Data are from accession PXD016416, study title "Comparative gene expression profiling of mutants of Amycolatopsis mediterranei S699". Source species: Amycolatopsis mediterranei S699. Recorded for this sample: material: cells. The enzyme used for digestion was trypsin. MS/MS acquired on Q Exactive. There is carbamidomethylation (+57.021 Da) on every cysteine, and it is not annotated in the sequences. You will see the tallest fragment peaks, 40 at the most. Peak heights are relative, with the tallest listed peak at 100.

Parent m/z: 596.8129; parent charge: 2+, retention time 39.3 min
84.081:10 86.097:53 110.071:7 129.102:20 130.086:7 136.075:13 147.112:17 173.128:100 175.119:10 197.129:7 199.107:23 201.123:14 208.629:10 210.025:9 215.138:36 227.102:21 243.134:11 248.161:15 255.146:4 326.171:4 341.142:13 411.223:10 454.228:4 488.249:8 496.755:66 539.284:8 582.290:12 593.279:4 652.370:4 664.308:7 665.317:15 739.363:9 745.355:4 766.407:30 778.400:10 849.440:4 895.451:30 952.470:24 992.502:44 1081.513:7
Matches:
  SIPENLQYTK (prob. 99%)
Mods: none | Formula: C53H85N13O18 | Cleavages seen: 8 of 9 | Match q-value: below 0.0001 | Protein match: Glycine cleavage system H protein (gcvH, A0A9R0NTH7) | Position in protein: 2-11 | Taxon: Amycolatopsis mediterranei | Order taken from the database: S1-I2
Identified fragments: 173.128 (a_2), 496.755 (y_8 2+), 86.097 (immonium L/I), 992.502 (y_8), 895.451 (y_7), 766.407 (y_6), 199.107 (internal-PE-CO), 227.102 (internal-PE), 129.102 (y_1-H2O), 147.112 (y_1), 248.161 (y_2), 201.123 (b_2), 136.075 (immonium Y), 341.142 (internal-PEN), 582.290 (internal-PENLQ), 411.223 (y_3), 84.081 (immonium K-NH3), 539.284 (y_4), 130.086 (y_1-NH3), 652.370 (y_5), 454.228 (internal-IPEN), 745.355 (internal-PENLQY)